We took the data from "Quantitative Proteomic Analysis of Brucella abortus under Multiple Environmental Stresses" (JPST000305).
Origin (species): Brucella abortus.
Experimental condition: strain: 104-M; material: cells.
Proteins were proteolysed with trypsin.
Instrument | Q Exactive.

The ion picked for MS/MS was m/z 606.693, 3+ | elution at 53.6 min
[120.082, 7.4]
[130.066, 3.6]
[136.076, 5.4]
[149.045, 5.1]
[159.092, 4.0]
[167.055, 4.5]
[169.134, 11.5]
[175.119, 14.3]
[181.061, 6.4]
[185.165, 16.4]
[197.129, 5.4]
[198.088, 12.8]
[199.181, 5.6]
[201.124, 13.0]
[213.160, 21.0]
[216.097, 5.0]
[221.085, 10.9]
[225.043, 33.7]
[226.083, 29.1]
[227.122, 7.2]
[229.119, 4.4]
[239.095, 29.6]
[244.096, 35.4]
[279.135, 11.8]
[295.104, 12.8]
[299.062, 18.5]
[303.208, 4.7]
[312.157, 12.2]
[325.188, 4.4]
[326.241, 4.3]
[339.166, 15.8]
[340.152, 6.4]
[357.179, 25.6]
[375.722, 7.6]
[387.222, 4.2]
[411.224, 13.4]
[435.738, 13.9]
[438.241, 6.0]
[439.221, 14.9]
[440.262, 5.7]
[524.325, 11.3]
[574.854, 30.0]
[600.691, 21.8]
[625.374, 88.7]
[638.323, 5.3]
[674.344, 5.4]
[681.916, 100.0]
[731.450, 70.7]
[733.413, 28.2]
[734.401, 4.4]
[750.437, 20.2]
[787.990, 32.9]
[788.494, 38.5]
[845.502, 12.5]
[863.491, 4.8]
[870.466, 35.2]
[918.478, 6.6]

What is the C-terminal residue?
The residue is arginine (R).

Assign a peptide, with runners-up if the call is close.
QDIVITTALIPGRPAPR - 99%

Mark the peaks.
y1: 175.119
y4: 440.262
y7: 750.437
y7²⁺: 375.722
y10²⁺: 524.325
y11²⁺: 574.854
y12²⁺: 625.374
y13²⁺: 681.916
y14²⁺: 731.450
y15²⁺: 787.990
y16²⁺: 845.502
b2: 244.096
b3: 357.179
y7-NH3: 733.413
b2-H2O: 226.083
b3-H2O: 339.166
b3-NH3: 340.152
b4-NH3: 439.221
a2: 216.097
precursor-H2O³⁺: 600.691
IV-CO internal: 185.165
DI-CO internal: 201.124
IV internal: 213.160
DI internal: 229.119
ITTA internal: 387.222
y15²⁺ iso1: 788.494

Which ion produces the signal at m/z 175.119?
It is y1 at m/z 175.119: the last residue (R), charge 1+.